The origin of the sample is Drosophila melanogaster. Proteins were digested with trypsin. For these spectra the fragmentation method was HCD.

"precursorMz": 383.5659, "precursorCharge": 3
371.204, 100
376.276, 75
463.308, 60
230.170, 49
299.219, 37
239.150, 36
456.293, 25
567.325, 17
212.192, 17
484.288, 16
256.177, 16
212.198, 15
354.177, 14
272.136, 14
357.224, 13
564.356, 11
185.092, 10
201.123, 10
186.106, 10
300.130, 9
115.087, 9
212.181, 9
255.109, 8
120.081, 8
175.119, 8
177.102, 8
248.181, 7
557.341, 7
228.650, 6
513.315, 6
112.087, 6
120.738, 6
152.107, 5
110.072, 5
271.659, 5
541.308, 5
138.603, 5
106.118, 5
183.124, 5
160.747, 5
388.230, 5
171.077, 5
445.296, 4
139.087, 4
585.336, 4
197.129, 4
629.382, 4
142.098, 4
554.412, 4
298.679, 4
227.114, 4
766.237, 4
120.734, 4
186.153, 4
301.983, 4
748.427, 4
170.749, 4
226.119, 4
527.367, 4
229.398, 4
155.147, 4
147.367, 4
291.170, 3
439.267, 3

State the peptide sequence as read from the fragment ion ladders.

The precursor m/z of 383.5659 at charge 3+ translates to a neutral mass of 1147.676 Da.

Start at 19.018 (water plus a proton) and follow the y series from the C-terminus:
y1 376.276: +357.258 = K(+229.16)
y2 463.308: +87.032 = S
y3 564.356: +101.048 = T
Interval from the last y ion to the full peptide (MH+): 584.33 = an unassigned stretch

b ions in order from the N-terminus, measured from a proton (1.007):
b2 256.177: +255.170 = possibly R + V
b3 371.204: +115.027 = D
b4 484.288: +113.084 = L/I
b5 585.336: +101.048 = T
Spacing between the final b ion and MH+ minus water: 545.34 = an unassigned stretch

The steps fix [255.170 Da]DLTTSK(+229.16), where a mass stands for residues that they leave open. L = Leu or Ile.

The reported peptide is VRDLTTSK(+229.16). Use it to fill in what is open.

Gap 255.170 -> VR (255.170)
Total: 1147.676 Da calculated, 1147.676 Da from the precursor.

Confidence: almost certain
Matched peaks: 376.276 (y1), 463.308 (y2), 564.356 (y3), 256.177 (b2), 371.204 (b3), 186.106 (b3++), 484.288 (b4), 585.336 (b5), 445.296 (y2-H2O), 239.150 (b2-NH3), 120.081 (b2-NH3++), 354.177 (b3-NH3), 177.102 (b3-H2O++), 567.325 (b5-H2O), 456.293 (a4), 557.341 (a5), 272.136 (RD internal), 112.087 (Imm-R-NH3), 230.170 (tag ion)